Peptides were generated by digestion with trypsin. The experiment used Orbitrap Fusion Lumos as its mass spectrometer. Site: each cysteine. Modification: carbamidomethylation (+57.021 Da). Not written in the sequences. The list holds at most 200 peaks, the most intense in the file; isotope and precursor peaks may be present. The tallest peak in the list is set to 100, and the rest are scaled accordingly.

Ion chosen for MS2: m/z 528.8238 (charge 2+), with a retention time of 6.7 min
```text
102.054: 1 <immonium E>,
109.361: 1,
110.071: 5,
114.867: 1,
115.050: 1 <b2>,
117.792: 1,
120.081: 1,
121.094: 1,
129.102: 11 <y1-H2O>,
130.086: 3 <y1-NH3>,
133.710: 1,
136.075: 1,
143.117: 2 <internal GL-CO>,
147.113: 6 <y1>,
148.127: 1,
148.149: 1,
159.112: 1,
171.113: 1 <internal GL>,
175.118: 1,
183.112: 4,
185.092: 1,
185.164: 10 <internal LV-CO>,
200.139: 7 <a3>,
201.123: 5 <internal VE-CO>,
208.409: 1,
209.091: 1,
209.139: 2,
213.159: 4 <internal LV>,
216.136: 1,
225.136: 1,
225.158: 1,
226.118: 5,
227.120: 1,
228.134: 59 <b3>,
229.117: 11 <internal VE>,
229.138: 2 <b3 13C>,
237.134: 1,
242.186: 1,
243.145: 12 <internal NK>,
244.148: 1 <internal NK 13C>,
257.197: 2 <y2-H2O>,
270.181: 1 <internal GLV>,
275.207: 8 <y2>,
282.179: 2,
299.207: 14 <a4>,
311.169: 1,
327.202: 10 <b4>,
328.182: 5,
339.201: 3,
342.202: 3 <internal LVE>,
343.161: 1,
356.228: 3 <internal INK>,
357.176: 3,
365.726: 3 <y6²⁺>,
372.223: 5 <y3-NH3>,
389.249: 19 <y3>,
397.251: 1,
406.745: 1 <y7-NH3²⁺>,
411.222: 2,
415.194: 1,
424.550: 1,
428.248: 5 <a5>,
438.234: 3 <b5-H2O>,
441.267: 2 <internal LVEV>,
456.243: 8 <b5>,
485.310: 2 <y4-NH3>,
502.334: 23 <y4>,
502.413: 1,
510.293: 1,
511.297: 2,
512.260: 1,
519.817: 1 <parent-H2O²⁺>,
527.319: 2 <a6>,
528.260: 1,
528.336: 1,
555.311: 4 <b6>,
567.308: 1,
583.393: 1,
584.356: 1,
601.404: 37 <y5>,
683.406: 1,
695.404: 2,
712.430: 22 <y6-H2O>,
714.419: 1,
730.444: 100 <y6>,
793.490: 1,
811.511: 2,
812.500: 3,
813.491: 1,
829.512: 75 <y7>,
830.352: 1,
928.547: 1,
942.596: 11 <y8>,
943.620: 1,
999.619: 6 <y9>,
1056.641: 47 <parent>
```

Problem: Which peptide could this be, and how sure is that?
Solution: GGLVEVINKK, probability 0.99

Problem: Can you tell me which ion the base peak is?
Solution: The peak at m/z 730.444 belongs to y6, i.e. the last 6 residues (EVINKK), charge 1+.

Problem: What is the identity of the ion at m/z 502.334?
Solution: The peak at m/z 502.334 belongs to y4, i.e. the last 4 residues (INKK), charge 1+.